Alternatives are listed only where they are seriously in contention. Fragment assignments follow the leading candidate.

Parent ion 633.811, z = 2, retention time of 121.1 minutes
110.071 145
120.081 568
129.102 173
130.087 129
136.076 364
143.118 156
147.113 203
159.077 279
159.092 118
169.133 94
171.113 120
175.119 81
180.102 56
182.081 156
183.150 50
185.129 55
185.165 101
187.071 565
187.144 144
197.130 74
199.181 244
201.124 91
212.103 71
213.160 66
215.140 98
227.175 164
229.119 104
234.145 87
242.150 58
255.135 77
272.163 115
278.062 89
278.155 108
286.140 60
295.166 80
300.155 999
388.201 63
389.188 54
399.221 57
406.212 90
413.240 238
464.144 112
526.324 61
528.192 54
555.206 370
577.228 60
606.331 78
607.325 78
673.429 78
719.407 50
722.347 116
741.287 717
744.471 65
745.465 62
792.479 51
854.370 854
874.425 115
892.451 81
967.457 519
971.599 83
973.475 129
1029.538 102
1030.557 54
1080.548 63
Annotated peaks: 147.113 = y1+; 278.155 = y2+; 406.212 = y3+; 555.206 = y4+; 741.287 = y5+; 854.370 = y6+; 967.457 = y7+; 1080.548 = y8+; 187.071 = b2+; 300.155 = b3+; 413.240 = b4+; 526.324 = b5+; 129.102 = y1-H2O+; 130.087 = y1-NH3+; 388.201 = y3-H2O+; 389.188 = y3-NH3+; 159.077 = a2+; 272.163 = a3+; 185.129 = int. AL; 199.181 = int. LL-CO; 227.175 = int. LL; 278.062 = int. C(+45.99)Q; 464.144 = int. WC(+45.99)Q; 577.228 = int. LWC(+45.99)Q; 159.092 = Imm-W
Leading candidate: DALLLWC(+45.99)QMK
Confidence: 0.99
Modified residues: methylthio (MMTS) blocking on C7 | Formula: C56H91N13O14S3 | Calculated mass: 1265.5971 Da | Measured neutral mass: 1265.607 Da

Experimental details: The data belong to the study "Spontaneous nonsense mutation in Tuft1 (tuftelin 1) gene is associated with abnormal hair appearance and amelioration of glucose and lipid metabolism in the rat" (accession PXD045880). In terms of species, the sample is from Rattus norvegicus. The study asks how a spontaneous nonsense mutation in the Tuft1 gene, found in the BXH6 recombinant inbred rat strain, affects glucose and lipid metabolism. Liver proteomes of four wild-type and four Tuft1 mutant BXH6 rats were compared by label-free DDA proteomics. Conditions of this sample: strain: BXH6 recombinant inbred; material: liver; genotype: wild type. Protein digestion was performed with trypsin. Instrument used: Orbitrap Exploris 480. Fragmentation used: HCD.